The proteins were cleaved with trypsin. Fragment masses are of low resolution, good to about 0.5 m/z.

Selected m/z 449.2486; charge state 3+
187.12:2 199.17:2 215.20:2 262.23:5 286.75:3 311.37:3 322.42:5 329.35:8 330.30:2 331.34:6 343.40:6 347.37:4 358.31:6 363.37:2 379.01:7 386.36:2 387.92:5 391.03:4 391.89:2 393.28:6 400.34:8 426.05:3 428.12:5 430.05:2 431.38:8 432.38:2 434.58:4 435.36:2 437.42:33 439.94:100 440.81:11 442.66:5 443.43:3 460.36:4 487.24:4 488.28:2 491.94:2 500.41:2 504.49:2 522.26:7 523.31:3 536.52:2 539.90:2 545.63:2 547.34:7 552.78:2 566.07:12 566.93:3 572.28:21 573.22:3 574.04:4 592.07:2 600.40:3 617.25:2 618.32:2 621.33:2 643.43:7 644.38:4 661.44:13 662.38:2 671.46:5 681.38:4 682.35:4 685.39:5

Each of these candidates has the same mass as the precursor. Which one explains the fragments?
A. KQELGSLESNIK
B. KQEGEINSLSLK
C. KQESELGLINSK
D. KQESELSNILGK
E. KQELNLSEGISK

B: KQEGEINSLSLK.

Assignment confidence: very strong
Peaks accounted for: 347.37 [y3], 460.36 [y4], 547.34 [y5], 661.44 [y6], 386.36 [b3], 572.28 [b5], 685.39 [b6], 400.34 [b7²⁺], 573.22 [b5 iso1], 662.38 [y6 iso1]